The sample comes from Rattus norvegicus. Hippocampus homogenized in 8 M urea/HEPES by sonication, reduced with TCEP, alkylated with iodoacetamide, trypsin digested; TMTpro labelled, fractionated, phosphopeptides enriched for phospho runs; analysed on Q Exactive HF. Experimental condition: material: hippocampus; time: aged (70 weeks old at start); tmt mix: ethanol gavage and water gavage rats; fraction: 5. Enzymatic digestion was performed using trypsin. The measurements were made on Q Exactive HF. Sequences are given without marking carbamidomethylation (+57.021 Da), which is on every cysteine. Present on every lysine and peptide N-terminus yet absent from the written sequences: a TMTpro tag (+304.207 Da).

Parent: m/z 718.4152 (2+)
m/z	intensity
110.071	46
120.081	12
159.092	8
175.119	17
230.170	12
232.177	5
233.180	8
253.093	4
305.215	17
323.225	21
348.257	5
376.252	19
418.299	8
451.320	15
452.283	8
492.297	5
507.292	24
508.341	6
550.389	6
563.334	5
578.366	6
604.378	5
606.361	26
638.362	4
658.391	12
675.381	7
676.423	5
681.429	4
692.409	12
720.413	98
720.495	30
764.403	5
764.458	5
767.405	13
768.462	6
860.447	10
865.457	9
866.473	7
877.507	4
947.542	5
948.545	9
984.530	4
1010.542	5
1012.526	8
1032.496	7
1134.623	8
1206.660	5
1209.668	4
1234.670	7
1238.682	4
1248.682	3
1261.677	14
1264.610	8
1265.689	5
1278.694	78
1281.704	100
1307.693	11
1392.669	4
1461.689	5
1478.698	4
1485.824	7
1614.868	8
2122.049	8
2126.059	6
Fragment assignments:
175.119  y1
159.092  immonium W
305.215  whole tag
Peptide call: WALSPSTTLR
Assignment confidence: 0.60
Measured neutral mass: 1434.816 Da